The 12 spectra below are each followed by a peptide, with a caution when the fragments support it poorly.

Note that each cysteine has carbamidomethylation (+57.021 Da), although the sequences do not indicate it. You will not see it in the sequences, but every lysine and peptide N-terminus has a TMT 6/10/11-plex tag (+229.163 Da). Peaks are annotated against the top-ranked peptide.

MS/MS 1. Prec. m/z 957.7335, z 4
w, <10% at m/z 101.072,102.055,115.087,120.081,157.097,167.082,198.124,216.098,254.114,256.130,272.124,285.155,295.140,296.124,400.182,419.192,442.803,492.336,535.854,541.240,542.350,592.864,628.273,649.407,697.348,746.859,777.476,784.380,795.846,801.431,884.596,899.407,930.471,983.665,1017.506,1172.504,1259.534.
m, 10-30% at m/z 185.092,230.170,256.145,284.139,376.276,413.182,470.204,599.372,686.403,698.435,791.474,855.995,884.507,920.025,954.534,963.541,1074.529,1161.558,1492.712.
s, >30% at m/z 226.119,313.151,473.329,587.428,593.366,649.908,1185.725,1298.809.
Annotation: 376.276 is y1, 473.329 is y2, 697.348 is y4, 784.380 is y5, 899.407 is y6, 1172.504 is y9, 1259.534 is y10, 795.846 is y13 2+, 587.428 is b1, 884.596 is b4, 442.803 is b4 2+, 983.665 is b5, 492.336 is b5 2+, 535.854 is b6 2+, 1185.725 is b7, 593.366 is b7 2+, 1298.809 is b8, 649.908 is b8 2+, 698.435 is b9 2+, 791.474 is b10 2+, 855.995 is b11 2+, 884.507 is b12 2+, 920.025 is b13 2+, 963.541 is b14 2+, 542.350 is y3-H3PO4, 599.372 is y4-H3PO4, 686.403 is y5-H3PO4, 801.431 is y6-H3PO4, 930.471 is y7-H3PO4, 1017.506 is y8-H3PO4, 1074.529 is y9-H3PO4, 1161.558 is y10-H3PO4, 1492.712 is y13-H3PO4, 746.859 is y13-H3PO4 2+, 954.534 is b14-H2O 2+, 157.097 is int. PS-CO, 167.082 is int. PS-H2O, 185.092 is int. PS, 198.124 is int. PQ-CO, 216.098 is int. QS, 226.119 is int. PQ, 254.114 is int. SPS-H2O, 256.130 is int. ASP, 256.145 is int. PW-CO, 272.124 is int. SPS, 284.139 is int. PW, 295.140 is int. SPQ-H2O, 313.151 is int. SPQ, 400.182 is int. SPQS, 413.182 is int. PWE, 419.192 is int. SPSF, 470.204 is int. PWEG, 541.240 is int. PWEGA, 628.273 is int. PWEGAS, 101.072 is imm. Q, 102.055 is imm. E, 120.081 is imm. F, 230.170 is cleaved tag
Leading candidate: KPSLVSDLPWEGASPQSPSFSGSEDSGS(+79.97)PK (high, 99%)
Mods: phosphorylation on S28
Calculated mass: 3826.8911 Da
Backbone bonds with an ion: 20 of 29

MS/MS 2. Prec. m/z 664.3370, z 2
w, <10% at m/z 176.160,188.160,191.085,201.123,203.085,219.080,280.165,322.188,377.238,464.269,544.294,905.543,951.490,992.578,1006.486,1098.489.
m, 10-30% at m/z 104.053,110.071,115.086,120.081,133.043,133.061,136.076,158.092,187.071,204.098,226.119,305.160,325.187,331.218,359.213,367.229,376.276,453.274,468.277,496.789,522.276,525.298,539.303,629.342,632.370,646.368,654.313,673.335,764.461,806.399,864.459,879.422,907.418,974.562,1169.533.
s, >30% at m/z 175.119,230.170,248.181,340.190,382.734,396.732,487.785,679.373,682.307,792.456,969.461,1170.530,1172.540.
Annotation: 175.119 is y1, 322.188 is y2, 646.368 is y5, 806.399 is y6, 969.461 is y7, 359.213 is b1, 522.276 is b2, 682.307 is b3, 907.418 is b5, 1006.486 is b6, 158.092 is y1-NH3, 305.160 is y2-NH3, 629.342 is y5-NH3, 331.218 is a1, 654.313 is a3, 879.422 is a5, 325.187 is int. PQV, 120.081 is imm. F, 133.043 is imm. C(cam), 136.076 is imm. Y, 230.170 is cleaved tag
Leading candidate: EYCPQVFR (high, 99%)
Mods: only the fixed ones
Calculated mass: 1326.6593 Da
Backbone bonds with an ion: 6 of 7
Species: Rattus norvegicus

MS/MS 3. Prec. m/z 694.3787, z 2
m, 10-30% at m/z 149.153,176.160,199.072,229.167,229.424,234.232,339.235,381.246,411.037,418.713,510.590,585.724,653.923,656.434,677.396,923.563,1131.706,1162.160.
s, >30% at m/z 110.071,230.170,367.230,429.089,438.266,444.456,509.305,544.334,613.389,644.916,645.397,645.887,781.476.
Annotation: 367.230 is b1, 438.266 is b2, 509.305 is b3, 677.396 is b5, 613.389 is y4-H3PO4, 781.476 is y6-H3PO4, 923.563 is y8-H3PO4, 339.235 is a1, 645.397 is p-H3PO4 2+, 110.071 is imm. H, 230.170 is cleaved tag
Leading candidate: HAAPAPS(+79.97)AK (high, 99%)
Mods: phosphorylation on S7
Calculated mass: 1386.7426 Da
Backbone bonds with an ion: 4 of 8
Species: Rattus norvegicus

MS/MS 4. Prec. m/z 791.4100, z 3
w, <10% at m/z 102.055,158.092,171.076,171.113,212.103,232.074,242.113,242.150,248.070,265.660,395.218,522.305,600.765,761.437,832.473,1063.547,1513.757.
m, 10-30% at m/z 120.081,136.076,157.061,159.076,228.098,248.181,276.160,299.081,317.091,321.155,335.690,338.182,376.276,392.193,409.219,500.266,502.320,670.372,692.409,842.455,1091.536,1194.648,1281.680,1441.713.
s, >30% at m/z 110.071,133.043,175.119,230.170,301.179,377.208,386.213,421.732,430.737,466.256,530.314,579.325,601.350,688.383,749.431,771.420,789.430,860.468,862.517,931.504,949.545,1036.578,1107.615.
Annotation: 175.119 is y1, 338.182 is y2, 409.219 is y3, 522.305 is y4, 579.325 is y5, 692.409 is y6, 749.431 is y7, 862.517 is y8, 949.545 is y9, 1036.578 is y10, 1107.615 is y11, 1194.648 is y12, 1281.680 is y13, 1441.713 is y14, 530.314 is b3, 601.350 is b4, 688.383 is b5, 789.430 is b6, 860.468 is b7, 931.504 is b8, 1091.536 is b9, 158.092 is y1-NH3, 321.155 is y2-NH3, 392.193 is y3-NH3, 670.372 is b5-H2O, 771.420 is b6-H2O, 842.455 is b7-H2O, 502.320 is a3, 761.437 is a6, 832.473 is a7, 1063.547 is a9, 159.076 is int. AS, 171.113 is int. VA, 232.074 is int. AC, 242.150 is int. GLA, 248.070 is int. CS, 133.043 is imm. C(cam), 136.076 is imm. Y, 230.170 is cleaved tag
Leading candidate: SNVASTAACSSASSLGLGLAYR (high, 99%)
Mods: only the fixed ones
Calculated mass: 2371.2005 Da
Backbone bonds with an ion: 19 of 21
Species: Rattus norvegicus

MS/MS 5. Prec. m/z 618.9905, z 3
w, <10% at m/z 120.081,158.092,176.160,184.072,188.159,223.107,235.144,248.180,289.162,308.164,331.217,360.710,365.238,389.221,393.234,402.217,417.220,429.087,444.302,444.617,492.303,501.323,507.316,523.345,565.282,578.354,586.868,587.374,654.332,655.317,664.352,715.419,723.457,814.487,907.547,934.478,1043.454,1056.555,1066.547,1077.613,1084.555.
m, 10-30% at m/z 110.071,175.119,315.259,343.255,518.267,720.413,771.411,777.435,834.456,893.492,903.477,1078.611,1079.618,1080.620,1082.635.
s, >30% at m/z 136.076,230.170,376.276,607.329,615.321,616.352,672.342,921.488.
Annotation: 175.119 is y1, 289.162 is y2, 417.220 is y3, 518.267 is y4, 615.321 is y5, 308.164 is y5 2+, 672.342 is y6, 771.411 is y7, 934.478 is y8, 393.234 is b1, 492.303 is b2, 607.329 is b3, 720.413 is b4, 777.435 is b5, 834.456 is b6, 921.488 is b7, 1084.555 is b8, 158.092 is y1-NH3, 654.332 is y6-H2O, 655.317 is y6-NH3, 903.477 is b7-H2O, 1066.547 is b8-H2O, 365.238 is a1, 893.492 is a7, 1056.555 is a8, 136.076 is imm. Y, 230.170 is cleaved tag
Leading candidate: YVDLGGSYVGPTQNR (high, 99%)
Mods: only the fixed ones
Calculated mass: 1853.9475 Da
Backbone bonds with an ion: 14 of 14
Species: Rattus norvegicus

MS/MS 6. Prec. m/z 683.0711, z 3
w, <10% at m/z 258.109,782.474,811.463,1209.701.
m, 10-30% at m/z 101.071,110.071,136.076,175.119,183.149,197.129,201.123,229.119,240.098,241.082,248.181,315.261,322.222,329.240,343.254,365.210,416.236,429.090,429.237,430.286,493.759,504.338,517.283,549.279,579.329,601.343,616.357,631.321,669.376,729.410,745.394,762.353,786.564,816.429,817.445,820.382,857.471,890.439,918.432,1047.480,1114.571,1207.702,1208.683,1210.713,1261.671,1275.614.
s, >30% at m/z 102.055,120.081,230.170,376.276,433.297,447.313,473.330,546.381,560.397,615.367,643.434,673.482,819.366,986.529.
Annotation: 376.276 is y1, 447.313 is y2, 560.397 is y3, 673.482 is y4, 786.564 is y5, 329.240 is b1, 430.286 is b2, 615.367 is b4, 729.410 is b5, 857.471 is b6, 1114.571 is b8, 101.071 is imm. Q, 102.055 is imm. E, 120.081 is imm. F, 230.170 is cleaved tag
Leading candidate: VTGQNQEQFLLLAK (high, 99%)
Mods: only the fixed ones
Calculated mass: 2046.1879 Da
Backbone bonds with an ion: 11 of 13
Species: Rattus norvegicus

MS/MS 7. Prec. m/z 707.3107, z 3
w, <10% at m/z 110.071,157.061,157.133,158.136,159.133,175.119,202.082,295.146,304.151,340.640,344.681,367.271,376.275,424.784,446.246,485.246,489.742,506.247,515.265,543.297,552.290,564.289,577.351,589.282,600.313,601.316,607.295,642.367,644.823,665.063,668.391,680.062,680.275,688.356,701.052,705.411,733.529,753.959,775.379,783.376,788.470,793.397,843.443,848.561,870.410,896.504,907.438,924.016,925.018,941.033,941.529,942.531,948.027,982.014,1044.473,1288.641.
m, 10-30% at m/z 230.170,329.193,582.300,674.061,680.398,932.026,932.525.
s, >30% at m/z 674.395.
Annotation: 175.119 is y1, 329.193 is y3, 680.275 is y6, 340.640 is y6 2+, 506.247 is b2, 607.295 is b3, 793.397 is b5, 907.438 is b6, 485.246 is y5-H3PO4, 582.300 is y6-H3PO4, 783.376 is y8-H3PO4, 870.410 is y9-H3PO4, 1044.473 is y11-H3PO4, 543.297 is b3-CH4SO, 589.282 is b3-H2O, 642.367 is b4-CH4SO, 688.356 is b4-H2O, 775.379 is b5-H2O, 843.443 is b6-CH4SO, 230.170 is cleaved tag
Leading candidate: M(+15.99)ETVSNASSSSNPSS(+79.97)PGR (fairly high, 90%) or M(+15.99)ETVSNASSSSNPS(+79.97)SPGR (very low, 10%)
These differ only in where the modification sits.
Mods: oxidation on M1 and phosphorylation on S15
Calculated mass: 2118.9092 Da
Backbone bonds with an ion: 7 of 17

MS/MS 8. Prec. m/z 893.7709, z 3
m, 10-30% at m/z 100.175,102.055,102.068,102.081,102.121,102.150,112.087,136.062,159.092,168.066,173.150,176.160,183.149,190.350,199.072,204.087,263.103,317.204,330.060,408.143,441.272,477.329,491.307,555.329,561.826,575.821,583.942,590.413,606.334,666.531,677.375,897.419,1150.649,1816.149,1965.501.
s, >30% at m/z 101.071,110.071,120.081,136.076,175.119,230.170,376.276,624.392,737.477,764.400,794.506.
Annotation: 376.276 is y1, 491.307 is y2, 606.334 is y3, 677.375 is y4, 764.400 is y5, 317.204 is b1, 624.392 is b4, 737.477 is b5, 794.506 is b6, 1150.649 is b10-H3PO4, 263.103 is int. DF, 408.143 is int. YED, 102.055 is imm. E, 120.081 is imm. F, 136.076 is imm. Y, 230.170 is cleaved tag
Leading candidate: SPPLIGSES(+79.97)AYEDFLSADDK (medium, 70%) or SPPLIGS(+79.97)ESAYEDFLSADDK (very low, 25%)
These differ only in where the modification sits.
Species: Rattus norvegicus

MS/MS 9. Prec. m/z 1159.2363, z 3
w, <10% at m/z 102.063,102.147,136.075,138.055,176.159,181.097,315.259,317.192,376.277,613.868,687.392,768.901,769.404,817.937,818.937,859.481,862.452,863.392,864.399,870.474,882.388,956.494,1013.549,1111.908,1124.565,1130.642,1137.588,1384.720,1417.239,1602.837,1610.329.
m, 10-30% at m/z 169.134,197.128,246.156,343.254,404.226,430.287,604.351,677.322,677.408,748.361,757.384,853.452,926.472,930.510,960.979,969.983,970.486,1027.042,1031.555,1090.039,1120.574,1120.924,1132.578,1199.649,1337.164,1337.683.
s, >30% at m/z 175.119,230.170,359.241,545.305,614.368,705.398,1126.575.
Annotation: 175.119 is y1, 246.156 is y2, 359.241 is y3, 545.305 is y5, 757.384 is y7, 870.474 is y8, 614.368 is y9 2+, 817.937 is y12 2+, 853.452 is y13 2+, 1090.039 is y18 2+, 343.254 is b1, 430.287 is b2, 604.351 is b4, 705.398 is b5, 859.481 is b7, 930.510 is b8, 1031.555 is b9, 1337.164 is y24-H3PO4 2+, 687.392 is b5-H2O, 1013.549 is b9-H2O, 1199.649 is b11-H3PO4, 315.259 is a1, 677.408 is a5, 1126.575 is p-H3PO4 3+, 136.075 is imm. Y, 230.170 is cleaved tag
Leading candidate: LSSSTPGATVS(+79.97)PSSSDAEYDKLPDADLAR (fairly high, 95%)
Mods: phosphorylation on S11
Calculated mass: 3474.6809 Da
Backbone bonds with an ion: 17 of 28

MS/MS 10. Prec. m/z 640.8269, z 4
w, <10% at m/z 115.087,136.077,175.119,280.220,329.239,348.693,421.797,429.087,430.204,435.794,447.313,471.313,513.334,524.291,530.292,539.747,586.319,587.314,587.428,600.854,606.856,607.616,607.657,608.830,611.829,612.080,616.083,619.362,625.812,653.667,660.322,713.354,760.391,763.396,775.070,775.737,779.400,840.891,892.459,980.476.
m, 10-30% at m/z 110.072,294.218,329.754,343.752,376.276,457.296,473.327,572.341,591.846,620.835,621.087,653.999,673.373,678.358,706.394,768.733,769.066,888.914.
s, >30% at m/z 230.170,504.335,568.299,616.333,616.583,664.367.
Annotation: 376.276 is y1, 447.313 is y2, 504.335 is y3, 619.362 is y4, 706.394 is y5, 892.459 is y7, 568.299 is y9 2+, 625.812 is y10 2+, 587.428 is b1, 294.218 is b1 2+, 343.752 is b2 2+, 435.794 is b4 2+, 471.313 is b5 2+, 572.341 is b7 2+, 713.354 is b9 2+, 660.322 is y11-H3PO4 2+, 888.914 is y16-H3PO4 2+, 606.856 is b8-H3PO4 2+, 664.367 is b9-H3PO4 2+, 616.333 is p-H3PO4 4+, 430.204 is int. DSRA, 230.170 is cleaved tag, 616.583 is p-H3PO4 4+ isotope
Leading candidate: KVPSASDS(+79.97)DSRADSDGAK (high, 98%)
Mods: phosphorylation on S8
Calculated mass: 2559.2786 Da
Backbone bonds with an ion: 13 of 17

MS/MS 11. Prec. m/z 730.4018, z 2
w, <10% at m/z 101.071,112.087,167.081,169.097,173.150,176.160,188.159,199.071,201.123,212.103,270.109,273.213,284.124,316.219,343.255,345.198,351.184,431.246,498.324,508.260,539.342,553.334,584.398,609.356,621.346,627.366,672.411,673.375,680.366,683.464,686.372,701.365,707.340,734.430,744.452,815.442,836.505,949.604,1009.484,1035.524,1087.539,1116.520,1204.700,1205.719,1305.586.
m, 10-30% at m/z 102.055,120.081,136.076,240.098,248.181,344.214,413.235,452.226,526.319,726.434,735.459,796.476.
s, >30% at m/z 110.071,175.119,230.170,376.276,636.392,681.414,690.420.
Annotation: 376.276 is y1, 539.342 is y2, 636.392 is y3, 735.459 is y4, 836.505 is y5, 344.214 is b1, 413.235 is b2-H3PO4, 526.319 is b3-H3PO4, 627.366 is b4-H3PO4, 707.340 is b4-H2O, 726.434 is b5-H3PO4, 316.219 is a1, 681.414 is p-H3PO4 2+, 136.076 is imm. Y, 230.170 is cleaved tag
Leading candidate: NS(+79.97)ITVPYK (high, 98%)
Mods: phosphorylation on S2
Calculated mass: 1458.7889 Da
Backbone bonds with an ion: 6 of 7

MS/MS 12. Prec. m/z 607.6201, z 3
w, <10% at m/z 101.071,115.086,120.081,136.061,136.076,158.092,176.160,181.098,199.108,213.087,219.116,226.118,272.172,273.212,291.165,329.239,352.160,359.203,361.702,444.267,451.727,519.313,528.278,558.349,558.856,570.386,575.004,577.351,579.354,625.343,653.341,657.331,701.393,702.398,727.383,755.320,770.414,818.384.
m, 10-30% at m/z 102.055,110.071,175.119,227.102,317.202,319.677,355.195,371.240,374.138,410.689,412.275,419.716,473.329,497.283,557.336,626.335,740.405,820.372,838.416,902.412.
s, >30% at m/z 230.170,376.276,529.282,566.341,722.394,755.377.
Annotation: 175.119 is y1, 371.240 is y3, 820.372 is y7, 410.689 is y7 2+, 317.202 is b1, 529.282 is b3, 626.335 is b4, 755.377 is b5, 902.412 is b6, 158.092 is y1-NH3, 497.283 is y5-H3PO4, 625.343 is y6-H3PO4, 722.394 is y7-H3PO4, 361.702 is y7-H3PO4 2+, 838.416 is b6-CH4SO, 727.383 is a5, 199.108 is int. PE-CO, 213.087 is int. PD, 226.118 is int. PQ, 227.102 is int. PE, 374.138 is int. PEM(+15.99), 101.071 is imm. Q, 102.055 is imm. E, 230.170 is cleaved tag
Leading candidate: SPDPEM(+15.99)VPQGS(+79.97)PVR (high, 99%)
Mods: oxidation on M6 and phosphorylation on S11
Calculated mass: 1819.8379 Da
Backbone bonds with an ion: 8 of 13

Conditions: The biological material was derived from Rattus norvegicus. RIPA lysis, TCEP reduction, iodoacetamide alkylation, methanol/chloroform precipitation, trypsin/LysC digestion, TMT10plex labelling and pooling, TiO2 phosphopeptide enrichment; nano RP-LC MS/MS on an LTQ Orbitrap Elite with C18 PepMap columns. enzyme=trypsin. Mass spectrometer used: LTQ Orbitrap Elite.